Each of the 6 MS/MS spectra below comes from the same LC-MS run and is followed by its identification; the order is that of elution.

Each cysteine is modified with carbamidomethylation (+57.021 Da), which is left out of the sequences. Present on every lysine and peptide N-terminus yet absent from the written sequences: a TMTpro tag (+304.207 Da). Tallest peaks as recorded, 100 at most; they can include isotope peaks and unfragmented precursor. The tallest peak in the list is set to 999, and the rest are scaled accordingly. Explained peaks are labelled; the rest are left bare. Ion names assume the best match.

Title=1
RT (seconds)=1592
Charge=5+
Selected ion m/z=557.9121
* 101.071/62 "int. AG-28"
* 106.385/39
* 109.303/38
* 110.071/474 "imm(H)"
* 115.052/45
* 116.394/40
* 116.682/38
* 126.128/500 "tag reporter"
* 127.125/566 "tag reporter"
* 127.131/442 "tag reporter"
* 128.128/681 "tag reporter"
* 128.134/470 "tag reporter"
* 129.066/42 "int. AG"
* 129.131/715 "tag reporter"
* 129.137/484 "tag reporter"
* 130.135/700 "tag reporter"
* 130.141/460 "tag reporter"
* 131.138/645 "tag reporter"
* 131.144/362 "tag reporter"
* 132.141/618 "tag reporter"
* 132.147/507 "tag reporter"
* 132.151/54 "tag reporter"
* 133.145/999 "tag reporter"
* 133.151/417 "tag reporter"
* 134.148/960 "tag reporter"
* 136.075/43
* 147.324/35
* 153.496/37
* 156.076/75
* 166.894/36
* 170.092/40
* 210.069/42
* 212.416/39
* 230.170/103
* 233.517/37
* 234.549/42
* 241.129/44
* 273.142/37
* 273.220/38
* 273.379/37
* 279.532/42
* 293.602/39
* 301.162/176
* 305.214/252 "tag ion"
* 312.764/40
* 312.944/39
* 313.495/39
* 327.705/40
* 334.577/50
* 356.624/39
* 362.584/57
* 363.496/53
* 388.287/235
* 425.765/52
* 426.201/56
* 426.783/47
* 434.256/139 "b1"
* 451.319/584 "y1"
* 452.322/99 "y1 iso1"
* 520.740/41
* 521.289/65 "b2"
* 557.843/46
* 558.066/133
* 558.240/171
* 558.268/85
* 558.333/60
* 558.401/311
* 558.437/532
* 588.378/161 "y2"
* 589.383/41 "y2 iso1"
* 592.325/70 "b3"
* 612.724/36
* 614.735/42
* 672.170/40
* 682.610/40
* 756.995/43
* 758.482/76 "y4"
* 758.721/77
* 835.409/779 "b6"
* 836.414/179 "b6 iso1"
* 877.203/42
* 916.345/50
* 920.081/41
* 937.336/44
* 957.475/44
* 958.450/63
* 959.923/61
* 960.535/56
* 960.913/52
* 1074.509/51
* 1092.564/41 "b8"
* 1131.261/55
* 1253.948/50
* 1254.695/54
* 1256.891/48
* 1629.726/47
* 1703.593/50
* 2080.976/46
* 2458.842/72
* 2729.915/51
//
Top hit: ESAGADTRPTVRPRNDVAHK (highly likely, 90%)
Bond coverage: 8 of 19
Protein's organism: Homo sapiens

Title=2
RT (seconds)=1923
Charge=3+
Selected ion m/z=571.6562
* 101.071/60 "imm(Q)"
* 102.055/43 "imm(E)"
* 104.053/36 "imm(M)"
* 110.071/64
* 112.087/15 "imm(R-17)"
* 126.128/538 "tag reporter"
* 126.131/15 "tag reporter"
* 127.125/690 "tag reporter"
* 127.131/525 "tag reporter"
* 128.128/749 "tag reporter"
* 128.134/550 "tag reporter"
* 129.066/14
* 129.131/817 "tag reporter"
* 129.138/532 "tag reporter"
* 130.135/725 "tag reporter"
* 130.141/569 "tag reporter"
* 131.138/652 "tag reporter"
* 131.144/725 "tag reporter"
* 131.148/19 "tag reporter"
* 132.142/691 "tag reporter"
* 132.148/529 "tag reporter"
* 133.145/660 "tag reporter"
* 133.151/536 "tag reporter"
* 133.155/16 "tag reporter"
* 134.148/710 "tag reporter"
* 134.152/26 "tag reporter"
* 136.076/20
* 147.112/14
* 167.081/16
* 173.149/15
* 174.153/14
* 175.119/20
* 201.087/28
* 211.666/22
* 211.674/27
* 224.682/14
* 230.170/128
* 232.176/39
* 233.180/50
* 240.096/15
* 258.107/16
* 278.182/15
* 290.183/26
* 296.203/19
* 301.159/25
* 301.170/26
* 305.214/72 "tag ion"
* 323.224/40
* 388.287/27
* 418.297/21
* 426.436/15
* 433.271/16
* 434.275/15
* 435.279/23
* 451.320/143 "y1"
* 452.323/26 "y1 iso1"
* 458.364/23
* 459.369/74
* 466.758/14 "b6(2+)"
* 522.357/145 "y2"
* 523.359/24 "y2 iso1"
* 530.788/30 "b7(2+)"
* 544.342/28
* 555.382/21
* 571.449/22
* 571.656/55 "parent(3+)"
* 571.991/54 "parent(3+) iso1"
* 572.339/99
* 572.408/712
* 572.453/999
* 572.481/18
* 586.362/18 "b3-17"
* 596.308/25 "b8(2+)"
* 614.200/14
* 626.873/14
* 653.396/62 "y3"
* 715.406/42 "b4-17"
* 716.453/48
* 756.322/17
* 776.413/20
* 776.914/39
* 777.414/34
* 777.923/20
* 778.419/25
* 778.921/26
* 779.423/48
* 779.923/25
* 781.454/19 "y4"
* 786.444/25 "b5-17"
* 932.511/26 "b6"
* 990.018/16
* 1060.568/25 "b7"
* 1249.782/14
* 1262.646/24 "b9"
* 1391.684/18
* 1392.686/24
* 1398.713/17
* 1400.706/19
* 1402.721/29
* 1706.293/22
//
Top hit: ARAEAEQMAK (almost certain, 98%)
Bond coverage: 4 of 9
Protein's organism: Homo sapiens

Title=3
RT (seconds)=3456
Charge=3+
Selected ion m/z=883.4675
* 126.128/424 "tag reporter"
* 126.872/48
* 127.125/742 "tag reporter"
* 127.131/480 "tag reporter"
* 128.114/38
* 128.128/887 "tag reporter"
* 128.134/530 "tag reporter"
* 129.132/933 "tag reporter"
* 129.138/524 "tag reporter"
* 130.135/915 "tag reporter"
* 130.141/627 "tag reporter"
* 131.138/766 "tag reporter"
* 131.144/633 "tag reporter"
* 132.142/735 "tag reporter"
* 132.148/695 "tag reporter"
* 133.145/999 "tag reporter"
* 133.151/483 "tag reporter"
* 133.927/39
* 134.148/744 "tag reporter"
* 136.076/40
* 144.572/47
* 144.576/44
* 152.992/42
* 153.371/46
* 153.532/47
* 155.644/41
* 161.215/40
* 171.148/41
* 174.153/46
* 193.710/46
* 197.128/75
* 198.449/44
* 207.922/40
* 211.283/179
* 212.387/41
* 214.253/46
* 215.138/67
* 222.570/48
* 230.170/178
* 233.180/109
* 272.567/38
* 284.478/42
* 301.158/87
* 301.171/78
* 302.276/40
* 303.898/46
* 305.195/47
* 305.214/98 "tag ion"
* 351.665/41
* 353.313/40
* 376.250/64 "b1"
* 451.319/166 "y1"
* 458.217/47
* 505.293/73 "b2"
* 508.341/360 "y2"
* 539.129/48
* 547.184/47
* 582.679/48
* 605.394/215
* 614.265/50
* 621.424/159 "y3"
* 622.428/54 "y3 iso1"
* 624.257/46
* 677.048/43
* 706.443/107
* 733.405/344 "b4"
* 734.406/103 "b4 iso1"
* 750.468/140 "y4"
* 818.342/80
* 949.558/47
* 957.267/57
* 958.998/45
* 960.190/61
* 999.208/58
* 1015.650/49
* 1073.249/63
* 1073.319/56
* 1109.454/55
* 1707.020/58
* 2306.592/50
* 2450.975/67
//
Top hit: AEIDARNDSFTTCIELGK (highly likely, 90%)
Bond coverage: 7 of 17
Protein's organism: Homo sapiens

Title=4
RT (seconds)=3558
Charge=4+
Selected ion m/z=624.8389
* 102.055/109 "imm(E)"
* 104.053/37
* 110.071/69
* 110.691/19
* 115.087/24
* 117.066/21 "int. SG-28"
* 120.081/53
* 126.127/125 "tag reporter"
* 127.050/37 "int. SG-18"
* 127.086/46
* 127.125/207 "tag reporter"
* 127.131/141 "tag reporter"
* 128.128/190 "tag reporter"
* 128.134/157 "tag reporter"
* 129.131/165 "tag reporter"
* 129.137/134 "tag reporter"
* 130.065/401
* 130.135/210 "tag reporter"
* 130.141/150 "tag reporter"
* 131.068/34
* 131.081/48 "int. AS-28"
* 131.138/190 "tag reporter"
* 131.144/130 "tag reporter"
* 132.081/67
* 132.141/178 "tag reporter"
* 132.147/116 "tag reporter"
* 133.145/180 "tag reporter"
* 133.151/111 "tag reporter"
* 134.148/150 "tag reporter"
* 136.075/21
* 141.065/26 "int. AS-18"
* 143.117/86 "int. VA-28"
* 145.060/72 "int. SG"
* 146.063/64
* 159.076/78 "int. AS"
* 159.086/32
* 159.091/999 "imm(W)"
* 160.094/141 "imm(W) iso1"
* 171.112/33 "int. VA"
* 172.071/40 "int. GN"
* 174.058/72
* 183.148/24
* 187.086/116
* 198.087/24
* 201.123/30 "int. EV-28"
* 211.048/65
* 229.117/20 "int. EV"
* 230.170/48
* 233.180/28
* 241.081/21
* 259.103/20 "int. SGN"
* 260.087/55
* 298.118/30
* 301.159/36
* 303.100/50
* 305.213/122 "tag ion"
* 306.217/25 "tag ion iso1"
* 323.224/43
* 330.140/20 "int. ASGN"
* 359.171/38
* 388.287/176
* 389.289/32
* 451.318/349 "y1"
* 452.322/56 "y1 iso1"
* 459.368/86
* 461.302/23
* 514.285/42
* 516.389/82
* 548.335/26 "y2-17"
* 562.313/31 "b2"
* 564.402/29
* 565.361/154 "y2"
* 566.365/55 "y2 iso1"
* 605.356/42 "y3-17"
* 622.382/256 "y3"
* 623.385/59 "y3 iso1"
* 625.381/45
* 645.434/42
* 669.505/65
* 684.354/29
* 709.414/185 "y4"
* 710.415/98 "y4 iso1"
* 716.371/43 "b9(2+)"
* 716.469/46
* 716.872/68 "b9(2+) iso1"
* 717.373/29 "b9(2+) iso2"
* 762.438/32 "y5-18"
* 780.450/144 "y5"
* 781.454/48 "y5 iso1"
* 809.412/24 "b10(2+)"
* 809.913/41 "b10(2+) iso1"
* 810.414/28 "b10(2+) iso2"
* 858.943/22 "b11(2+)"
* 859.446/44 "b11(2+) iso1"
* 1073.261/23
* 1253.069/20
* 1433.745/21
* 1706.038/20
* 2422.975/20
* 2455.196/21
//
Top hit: QEVRQEVEEWVASGNK (almost certain, 99%)
Bond coverage: 8 of 15
Protein's organism: Homo sapiens

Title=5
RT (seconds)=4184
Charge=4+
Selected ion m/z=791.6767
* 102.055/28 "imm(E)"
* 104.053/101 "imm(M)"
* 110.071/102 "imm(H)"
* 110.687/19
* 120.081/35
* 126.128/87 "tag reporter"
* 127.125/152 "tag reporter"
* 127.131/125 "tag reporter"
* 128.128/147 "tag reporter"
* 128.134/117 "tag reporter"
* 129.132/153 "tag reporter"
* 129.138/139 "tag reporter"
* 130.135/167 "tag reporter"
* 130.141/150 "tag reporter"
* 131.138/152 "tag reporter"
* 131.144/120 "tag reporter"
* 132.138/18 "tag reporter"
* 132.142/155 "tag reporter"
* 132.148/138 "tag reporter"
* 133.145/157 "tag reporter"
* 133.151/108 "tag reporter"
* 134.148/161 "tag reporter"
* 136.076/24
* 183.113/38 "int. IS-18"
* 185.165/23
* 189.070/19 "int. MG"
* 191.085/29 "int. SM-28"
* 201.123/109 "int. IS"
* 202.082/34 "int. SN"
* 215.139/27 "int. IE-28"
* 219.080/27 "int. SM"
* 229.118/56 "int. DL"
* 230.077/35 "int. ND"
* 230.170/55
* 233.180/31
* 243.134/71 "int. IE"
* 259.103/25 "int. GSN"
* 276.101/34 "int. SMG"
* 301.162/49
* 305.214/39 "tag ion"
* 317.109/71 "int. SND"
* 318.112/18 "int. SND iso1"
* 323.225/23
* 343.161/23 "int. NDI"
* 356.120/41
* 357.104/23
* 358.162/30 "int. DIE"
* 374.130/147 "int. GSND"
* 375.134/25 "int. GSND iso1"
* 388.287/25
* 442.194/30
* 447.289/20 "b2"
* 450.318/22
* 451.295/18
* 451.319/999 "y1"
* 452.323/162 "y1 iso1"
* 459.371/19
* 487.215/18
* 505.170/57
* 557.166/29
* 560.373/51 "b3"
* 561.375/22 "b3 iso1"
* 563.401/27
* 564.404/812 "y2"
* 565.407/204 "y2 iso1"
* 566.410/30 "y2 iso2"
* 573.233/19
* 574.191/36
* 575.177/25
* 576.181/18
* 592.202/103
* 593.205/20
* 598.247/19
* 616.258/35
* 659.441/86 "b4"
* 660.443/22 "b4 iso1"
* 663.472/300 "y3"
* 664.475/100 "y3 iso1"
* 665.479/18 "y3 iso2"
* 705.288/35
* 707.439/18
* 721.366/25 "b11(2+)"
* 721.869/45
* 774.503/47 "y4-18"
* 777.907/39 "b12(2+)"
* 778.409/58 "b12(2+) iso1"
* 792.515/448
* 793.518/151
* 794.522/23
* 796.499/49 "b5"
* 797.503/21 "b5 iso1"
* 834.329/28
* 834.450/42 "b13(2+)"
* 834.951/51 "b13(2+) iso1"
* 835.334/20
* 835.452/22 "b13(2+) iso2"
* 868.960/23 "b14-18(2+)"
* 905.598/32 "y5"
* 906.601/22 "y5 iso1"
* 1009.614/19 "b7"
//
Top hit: AAIVHNVDSDDLISMGSNDIEVLK (almost certain, 99%)
Bond coverage: 12 of 23
Protein's organism: Homo sapiens

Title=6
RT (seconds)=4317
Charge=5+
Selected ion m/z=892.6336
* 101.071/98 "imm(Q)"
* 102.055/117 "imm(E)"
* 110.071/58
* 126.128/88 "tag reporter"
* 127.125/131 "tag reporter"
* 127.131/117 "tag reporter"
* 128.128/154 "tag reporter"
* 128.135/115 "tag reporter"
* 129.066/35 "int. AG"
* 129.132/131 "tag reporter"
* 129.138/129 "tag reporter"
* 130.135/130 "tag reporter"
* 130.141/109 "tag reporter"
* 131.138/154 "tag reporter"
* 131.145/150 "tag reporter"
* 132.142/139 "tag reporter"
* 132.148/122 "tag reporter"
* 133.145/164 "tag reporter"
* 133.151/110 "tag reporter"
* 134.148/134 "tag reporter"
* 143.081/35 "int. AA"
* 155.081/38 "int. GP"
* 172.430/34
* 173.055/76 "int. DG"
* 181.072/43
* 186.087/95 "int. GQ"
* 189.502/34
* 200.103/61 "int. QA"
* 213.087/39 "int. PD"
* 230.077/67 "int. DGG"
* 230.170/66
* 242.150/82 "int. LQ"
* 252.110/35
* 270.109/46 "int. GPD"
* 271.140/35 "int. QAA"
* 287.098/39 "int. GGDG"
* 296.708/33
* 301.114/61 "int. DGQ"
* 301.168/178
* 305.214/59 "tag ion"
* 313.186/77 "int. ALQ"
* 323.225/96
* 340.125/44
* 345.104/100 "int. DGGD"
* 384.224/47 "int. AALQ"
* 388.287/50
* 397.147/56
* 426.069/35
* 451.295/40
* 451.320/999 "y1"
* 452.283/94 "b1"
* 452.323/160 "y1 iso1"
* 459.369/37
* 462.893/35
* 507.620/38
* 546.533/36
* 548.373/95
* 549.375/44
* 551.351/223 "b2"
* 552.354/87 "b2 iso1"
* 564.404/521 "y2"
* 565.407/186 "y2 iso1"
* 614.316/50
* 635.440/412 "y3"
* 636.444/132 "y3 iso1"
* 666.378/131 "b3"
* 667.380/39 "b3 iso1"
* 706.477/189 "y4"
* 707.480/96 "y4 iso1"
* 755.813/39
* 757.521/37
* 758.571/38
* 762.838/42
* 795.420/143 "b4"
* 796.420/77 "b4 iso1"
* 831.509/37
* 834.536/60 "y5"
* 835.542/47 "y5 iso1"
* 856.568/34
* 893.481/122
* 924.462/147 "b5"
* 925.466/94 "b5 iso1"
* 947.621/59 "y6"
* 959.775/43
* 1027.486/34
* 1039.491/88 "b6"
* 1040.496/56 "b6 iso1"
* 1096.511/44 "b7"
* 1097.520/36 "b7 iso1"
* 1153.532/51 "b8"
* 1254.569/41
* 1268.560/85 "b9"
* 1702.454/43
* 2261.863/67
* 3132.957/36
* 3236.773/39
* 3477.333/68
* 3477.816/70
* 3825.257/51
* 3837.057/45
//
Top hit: FVDEEDGGDGQAGPDEGEVDSCLRQGNMTAALQAALK (highly likely, 90%)
Bond coverage: 15 of 36
Protein's organism: Homo sapiens

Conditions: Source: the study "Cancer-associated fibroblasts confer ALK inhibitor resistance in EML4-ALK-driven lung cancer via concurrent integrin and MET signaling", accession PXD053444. The sample was obtained from Homo sapiens. The study asks how cancer-associated fibroblasts make EML4-ALK-driven non-small cell lung cancer cells resistant to ALK kinase inhibitors. Cell-type-specific labelling with amino acid precursors (CTAP) was combined with TMTpro 16-plex expression proteomics to compare cancer cells in monoculture and in coculture with fibroblasts, treated with vehicle (DMSO) or an ALK inhibitor, with 4 replicates each. All runs here are high-pH fractions of one multiplexed pool. Urea lysis, reduction/alkylation, Lys-C digestion, TMTpro 16-plex labelling, pooling, high-pH reversed-phase fractionation into 24 concatenated fractions; nanoLC C18 120-min gradient, Q Exactive HF-X, top-20 DDA. Recorded for this sample: run type: fraction series; extract: whole proteome (no phospho-enrichment); tmt channels: vehicle (DMSO) or ALK inhibitor (AL1), monoculture or coculture with fibroblasts, 4 replicates each; fraction: 11. Ions fragmented via HCD.